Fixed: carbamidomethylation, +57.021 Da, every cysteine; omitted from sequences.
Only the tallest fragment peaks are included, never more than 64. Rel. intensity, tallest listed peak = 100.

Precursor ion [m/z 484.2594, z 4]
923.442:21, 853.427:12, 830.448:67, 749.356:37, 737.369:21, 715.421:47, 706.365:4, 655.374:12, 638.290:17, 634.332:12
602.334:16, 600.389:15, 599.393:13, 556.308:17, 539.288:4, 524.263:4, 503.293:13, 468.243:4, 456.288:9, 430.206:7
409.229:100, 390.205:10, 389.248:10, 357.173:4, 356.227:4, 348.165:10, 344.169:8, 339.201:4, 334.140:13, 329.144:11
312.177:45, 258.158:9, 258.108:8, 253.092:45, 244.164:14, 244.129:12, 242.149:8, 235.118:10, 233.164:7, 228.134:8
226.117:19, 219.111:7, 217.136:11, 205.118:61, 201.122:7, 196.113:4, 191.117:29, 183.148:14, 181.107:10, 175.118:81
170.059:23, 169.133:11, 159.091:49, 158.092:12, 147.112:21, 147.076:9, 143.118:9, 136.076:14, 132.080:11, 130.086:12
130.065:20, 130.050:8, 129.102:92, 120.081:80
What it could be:
1. KVQEAVLDKWVNDPHR (confidence 99%)
Modifications: none
Formula: C86H136N26O25
Share of listed intensity explained: 36%
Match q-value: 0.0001
Order not shown by the fragments: K1-Q3, E4-A5, L7-K9, N12-D13
Fragment ions: 158.092: y1-17; 159.091: imm W; 175.118: y1; 205.118: y3(2+); 312.177: y2; 329.144: internal QEA; 339.201: b3-17; 356.227: b3; 357.173: internal VQE; 409.229: y3; 430.206: internal DKW; 468.243: b4-17; 556.308: b5; 638.290: y5; 655.374: b6; 737.369: y6; 923.442: y7

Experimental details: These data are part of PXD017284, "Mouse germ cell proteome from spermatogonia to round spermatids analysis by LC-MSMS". The origin of the sample is Mus musculus. Sample details: material: male germ cells; fraction: fraction 3. Digestion: trypsin. Tandem mass spectra were obtained on Q Exactive HF by means of HCD fragmentation.